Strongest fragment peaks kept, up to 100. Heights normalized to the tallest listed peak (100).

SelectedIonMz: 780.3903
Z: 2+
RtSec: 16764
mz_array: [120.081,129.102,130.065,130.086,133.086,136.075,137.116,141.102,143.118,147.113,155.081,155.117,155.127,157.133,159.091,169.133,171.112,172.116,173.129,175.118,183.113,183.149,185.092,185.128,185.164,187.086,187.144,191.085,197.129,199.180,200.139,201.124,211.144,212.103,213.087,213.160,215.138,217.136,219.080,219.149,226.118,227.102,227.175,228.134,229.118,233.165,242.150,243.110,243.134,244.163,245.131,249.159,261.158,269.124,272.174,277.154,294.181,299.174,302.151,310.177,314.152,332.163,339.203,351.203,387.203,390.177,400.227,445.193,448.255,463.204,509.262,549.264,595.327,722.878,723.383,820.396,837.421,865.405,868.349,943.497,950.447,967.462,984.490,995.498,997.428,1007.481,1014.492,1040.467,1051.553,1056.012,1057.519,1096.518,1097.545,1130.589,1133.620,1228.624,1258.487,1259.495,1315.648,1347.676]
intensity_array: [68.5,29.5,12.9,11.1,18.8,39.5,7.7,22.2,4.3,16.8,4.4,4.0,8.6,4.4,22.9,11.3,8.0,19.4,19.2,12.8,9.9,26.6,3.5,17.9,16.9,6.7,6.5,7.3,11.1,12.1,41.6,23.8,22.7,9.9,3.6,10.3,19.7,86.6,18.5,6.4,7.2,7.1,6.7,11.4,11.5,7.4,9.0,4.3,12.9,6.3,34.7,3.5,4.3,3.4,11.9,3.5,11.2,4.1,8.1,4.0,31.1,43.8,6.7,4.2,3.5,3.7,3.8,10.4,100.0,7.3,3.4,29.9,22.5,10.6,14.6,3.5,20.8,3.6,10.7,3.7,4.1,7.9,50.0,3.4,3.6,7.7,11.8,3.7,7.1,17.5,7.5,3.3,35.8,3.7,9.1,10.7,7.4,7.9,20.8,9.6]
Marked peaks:
| m/z | ion |
|---|---|
| 448.255 | y4 |
| 217.136 | a2 |
| 120.081 | F immonium |
| 984.490 | y8 |
| 332.163 | b3 |
| 245.131 | b2 |
| 314.152 | b3-H2O |
| 129.102 | y1-H2O |
| 595.327 | y5 |
| 1315.648 | y11 |
| 837.421 | y7 |
| 147.113 | y1 |
| 723.383 | y6 |
| 294.181 | y2 |
| 130.086 | y1-NH3 |
| 1228.624 | y10 |
| 445.193 | b4-H2O |
| 302.151 | FPG internal |
| 967.462 | y8-NH3 |
| 463.204 | b4 |
| 351.203 | y3 |
| 390.177 | FNQ internal |
| 277.154 | y2-NH3 |
| 820.396 | y7-NH3 |
Best match: MLSMLFNQFPGFK - confident, 99%
Calculated mass: 1558.7676 Da; Precursor mass error: -1.0 ppm; Explained intensity: 43%; Precursor neutral mass: 1558.766 Da

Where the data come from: In terms of species, the sample is from Homo sapiens. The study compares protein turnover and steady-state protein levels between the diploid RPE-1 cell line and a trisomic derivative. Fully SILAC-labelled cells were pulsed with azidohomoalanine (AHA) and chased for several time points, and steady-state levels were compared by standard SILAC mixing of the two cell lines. The peptide ions were fragmented by HCD.